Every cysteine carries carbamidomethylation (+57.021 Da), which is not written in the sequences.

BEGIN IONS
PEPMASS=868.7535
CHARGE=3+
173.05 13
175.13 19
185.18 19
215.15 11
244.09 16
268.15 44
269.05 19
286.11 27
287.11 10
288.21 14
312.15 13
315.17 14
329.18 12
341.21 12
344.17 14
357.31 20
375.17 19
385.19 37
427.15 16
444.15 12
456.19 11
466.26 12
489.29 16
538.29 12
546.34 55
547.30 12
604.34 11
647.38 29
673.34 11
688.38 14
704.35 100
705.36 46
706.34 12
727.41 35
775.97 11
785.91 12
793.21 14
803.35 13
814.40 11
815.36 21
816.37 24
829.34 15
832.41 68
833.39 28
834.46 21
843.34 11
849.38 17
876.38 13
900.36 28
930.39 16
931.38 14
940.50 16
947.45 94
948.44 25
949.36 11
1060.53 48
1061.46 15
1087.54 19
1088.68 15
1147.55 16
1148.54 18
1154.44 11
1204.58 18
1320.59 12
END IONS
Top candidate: ATIVVNTLDDENDGSLDQGTGNSLR
Estimated confidence: firm
Could also be: n/a
PTMs: none | Chemical formula: C105H174N32O45 | Monoisotopic mass: 2603.2311 Da | Explained intensity: 60% | Backbone bonds with an ion: 15 of 24 | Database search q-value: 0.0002 | Observed mass: 2603.239 Da
Annotation: 175.13 y1+; 288.21 y2+; 375.17 y3+; 489.29 y4+; 546.34 y5+; 647.38 y6+; 704.35 y7+; 832.41 y8+; 947.45 y9+; 1060.53 y10+; 1147.55 y11+; 1204.58 y12+; 173.05 b2+; 286.11 b3+; 385.19 b4+; 829.34 b16++; 814.40 y8-H2O+; 815.36 y8-NH3+; 930.39 y9-NH3+; 268.15 b3-H2O+; 466.26 b5-H2O+; 357.31 y3-H2O+ or a4+; 547.30 y5+ isotope; 705.36 y7+ isotope; 833.39 y8+ isotope; 948.44 y9+ isotope; 1061.46 y10+ isotope

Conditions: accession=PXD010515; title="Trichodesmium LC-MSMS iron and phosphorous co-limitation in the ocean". The sample was taken from Trichodesmium erythraeum IMS101. The sample: strain: IMS101. Digestion enzyme: trypsin. Instrument used: Orbitrap Fusion. Expect fragment mass errors of up to 0.5 m/z.